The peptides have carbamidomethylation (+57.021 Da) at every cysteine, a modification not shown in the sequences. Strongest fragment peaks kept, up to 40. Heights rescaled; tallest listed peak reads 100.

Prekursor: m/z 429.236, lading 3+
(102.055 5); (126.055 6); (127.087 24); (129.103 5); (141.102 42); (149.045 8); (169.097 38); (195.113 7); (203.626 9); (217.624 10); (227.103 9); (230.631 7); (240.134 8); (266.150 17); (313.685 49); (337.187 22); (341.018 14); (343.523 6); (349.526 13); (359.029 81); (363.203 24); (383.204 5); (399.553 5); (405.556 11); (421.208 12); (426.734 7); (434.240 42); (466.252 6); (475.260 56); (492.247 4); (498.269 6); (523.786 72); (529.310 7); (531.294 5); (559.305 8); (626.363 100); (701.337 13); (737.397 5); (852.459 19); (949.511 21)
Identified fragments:
ion	m/z
y5	626.363
y9²⁺	523.786
y8²⁺	475.260
y5²⁺	313.685
a2	141.102
b5	434.240
b2	169.097
internal-PAPP	363.203
b4	337.187
y8	949.511
y7	852.459
internal-PAP	266.150
y9³⁺	349.526
internal-PPPE	421.208
y11³⁺	405.556
internal-PE	227.103
b3	240.134
y10²⁺	559.305
internal-PP	195.113
y4	529.310
y7²⁺	426.734
y8-H2O²⁺	466.252
imm. E	102.055
b6	531.294
y6-H2O	737.397
internal-PER	383.204
y1-H2O	129.103
Call: APAPPPEPERPK (firm, 99%)
Chemical formula: C58H92N16O17
Share of listed intensity explained: 76%
Protein's organism: Homo sapiens

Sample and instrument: Sample origin: Homo sapiens. Experimental condition: clinical group: histologically normal; time: adult; material: heart; extract: SDS-PAGE gel protein fractionation; method: gel fractionation, LTQ Orbitrap Velos; fraction: 20. Peptides were fragmented with HCD.